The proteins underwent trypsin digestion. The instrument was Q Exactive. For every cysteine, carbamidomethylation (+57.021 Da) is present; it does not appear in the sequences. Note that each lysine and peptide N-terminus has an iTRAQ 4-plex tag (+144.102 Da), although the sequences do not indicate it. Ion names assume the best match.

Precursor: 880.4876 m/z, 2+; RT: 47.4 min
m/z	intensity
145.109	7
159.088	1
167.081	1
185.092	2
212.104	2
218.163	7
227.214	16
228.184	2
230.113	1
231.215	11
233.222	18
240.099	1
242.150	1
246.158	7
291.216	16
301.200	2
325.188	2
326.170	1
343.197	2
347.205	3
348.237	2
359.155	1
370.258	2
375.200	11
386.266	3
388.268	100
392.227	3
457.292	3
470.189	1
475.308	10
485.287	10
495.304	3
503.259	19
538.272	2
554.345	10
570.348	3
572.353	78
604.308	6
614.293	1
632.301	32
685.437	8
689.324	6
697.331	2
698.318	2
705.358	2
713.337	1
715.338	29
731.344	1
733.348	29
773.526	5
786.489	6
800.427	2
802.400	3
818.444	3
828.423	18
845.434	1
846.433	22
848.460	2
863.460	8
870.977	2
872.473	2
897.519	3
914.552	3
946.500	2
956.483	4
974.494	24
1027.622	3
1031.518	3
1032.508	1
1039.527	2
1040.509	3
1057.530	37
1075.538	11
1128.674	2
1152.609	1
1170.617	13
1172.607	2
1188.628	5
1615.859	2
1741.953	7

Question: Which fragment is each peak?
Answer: 388.268 (y2) | 572.353 (y4) | 1057.530 (b8-H2O) | 632.301 (b4) | 715.338 (b5-H2O) | 733.348 (b5) | 974.494 (b7) | 846.433 (b6) | 503.259 (b3) | 828.423 (b6-H2O) | 291.216 (y1) | 1170.617 (b9-H2O) | 375.200 (b2) | 1075.538 (b8) | 554.345 (y4-H2O) | 685.437 (y5) | 145.109 (tag ion) | 246.158 (b1) | 218.163 (a1) | 786.489 (y6) | 604.308 (a4) | 1188.628 (b9) | 956.483 (b7-H2O) | 818.444 (a6) | 914.552 (y7) | 457.292 (y3-H2O) | 347.205 (a2) | 1027.622 (y8) | 897.519 (y7-NH3) | 212.104 (internal QT-H2O) | 1128.674 (y9) | 705.358 (a5) | 946.500 (a7) | 325.188 (internal TLQ-H2O) | 343.197 (internal TLQ) | 370.258 (y2-H2O) | 185.092 (internal PS) | 242.150 (internal LQ) | 359.155 (internal QET) | 614.293 (b4-H2O) | 167.081 (internal PS-H2O) | 230.113 (internal QT)

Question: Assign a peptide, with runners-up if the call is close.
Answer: TEQETLQTIPSPK 0.99

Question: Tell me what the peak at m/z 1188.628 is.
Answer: m/z 1188.628 represents b9, namely the first 9 residues (TEQETLQTI), charge 1+.